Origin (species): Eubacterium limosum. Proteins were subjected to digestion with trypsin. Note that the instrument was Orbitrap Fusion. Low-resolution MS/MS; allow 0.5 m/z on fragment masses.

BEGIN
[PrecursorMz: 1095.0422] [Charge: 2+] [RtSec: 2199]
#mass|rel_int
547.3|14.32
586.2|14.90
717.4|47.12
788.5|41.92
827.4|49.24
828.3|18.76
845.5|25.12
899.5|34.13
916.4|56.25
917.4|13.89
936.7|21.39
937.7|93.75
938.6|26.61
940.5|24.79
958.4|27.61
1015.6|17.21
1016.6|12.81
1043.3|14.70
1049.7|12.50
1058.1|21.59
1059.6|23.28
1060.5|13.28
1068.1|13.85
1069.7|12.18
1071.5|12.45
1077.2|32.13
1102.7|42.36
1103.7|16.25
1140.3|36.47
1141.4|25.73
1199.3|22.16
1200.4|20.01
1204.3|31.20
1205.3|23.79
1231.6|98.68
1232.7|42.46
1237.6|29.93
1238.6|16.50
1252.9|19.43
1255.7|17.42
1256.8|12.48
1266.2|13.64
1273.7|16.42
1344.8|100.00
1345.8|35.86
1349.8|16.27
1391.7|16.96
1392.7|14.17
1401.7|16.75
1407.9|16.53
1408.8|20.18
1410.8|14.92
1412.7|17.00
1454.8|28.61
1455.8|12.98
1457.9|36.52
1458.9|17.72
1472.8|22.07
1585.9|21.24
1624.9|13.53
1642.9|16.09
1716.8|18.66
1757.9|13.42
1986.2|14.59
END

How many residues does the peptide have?
It contains 21 residues.

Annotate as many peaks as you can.
547.3	y5+
717.4	y7+
788.5	y8+
916.4	y9+
1015.6	y10+
1102.7	y11+
1231.6	y12+
1344.8	y13+
1457.9	y14+
1585.9	y15+
1716.8	y16+
845.5	b8+
958.4	b9+
1273.7	b12+
1401.7	b13+
1472.8	b14+
1642.9	b16+
1757.9	b17+
899.5	y9-NH3+
586.2	b6-H2O+
827.4	b8-H2O+
940.5	b9-H2O+
1069.7	b10-H2O+
1255.7	b12-H2O+
1454.8	b14-H2O+
1624.9	b16-H2O+
1059.6	a10+
917.4	y9+ iso1
1016.6	y10+ iso1
1103.7	y11+ iso1
1232.7	y12+ iso1
1256.8	b12-H2O+ iso1
1345.8	y13+ iso1
1455.8	b14-H2O+ iso1
1458.9	y14+ iso1

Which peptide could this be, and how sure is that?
{"EGASQMQIIESVQAGLDEVGK": "very strong"}

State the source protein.
Cobalamin-dependent protein (B2M23_03720, A0AAC9QS86), residues 27 to 47 (other genes whose proteins hold it: 1).

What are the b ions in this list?
b8, b9, b12, b13, b14, b16 and b17.

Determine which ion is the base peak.
m/z 1344.8 is assigned as y13+, that is, the last 13 residues (IESVQAGLDEVGK), charge 1+.

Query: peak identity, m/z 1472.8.
What appears at m/z 1472.8 is b14+, namely the first 14 residues (EGASQMQIIESVQA), charge 1+.